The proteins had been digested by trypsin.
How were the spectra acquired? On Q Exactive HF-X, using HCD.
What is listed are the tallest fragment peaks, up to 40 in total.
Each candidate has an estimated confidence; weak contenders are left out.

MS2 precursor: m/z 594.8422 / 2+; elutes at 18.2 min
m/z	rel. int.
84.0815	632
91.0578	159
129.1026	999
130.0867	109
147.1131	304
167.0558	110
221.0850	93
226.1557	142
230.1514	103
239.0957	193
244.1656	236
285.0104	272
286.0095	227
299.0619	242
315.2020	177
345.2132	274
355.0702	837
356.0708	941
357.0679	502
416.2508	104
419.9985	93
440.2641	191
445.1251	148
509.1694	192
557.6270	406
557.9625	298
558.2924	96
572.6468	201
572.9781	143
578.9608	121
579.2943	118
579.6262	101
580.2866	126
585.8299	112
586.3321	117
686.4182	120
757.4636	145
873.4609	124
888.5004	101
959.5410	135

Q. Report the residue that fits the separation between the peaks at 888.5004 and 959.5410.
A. The gap is 71.0406, which matches alanine (A), residue mass 71.0371.

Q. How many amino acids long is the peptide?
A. 12 residues in total.

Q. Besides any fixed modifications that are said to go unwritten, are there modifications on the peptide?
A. No reportable modification.

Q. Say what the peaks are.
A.
| m/z | ion |
|---|---|
| 84.0815 | K-NH3 immonium |
| 129.1026 | y1-H2O |
| 130.0867 | y1-NH3 |
| 147.1131 | y1 |
| 230.1514 | b2 |
| 345.2132 | y3 |
| 416.2508 | y4 |
| 585.8299 | precursor-H2O++ |
| 586.3321 | precursor-NH3++ |
| 686.4182 | y7 |
| 757.4636 | y8 |
| 888.5004 | y9 |
| 959.5410 | y10 |

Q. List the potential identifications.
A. KTAMAAAKAPTK
Reliability: confident, 98%

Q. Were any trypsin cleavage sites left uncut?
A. Yes, 2; the enzyme did not cut after K1 and K8.

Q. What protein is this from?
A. Large ribosomal subunit protein eL24 (Rpl24, Q8BP67), residues 124 to 135.

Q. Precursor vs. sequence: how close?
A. Computed m/z 594.8421, giving +0.2 ppm error.

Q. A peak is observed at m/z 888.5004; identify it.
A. Ion: y9. m/z: 888.5004. Corresponds to the last 9 residues (MAAAKAPTK), charge 1+.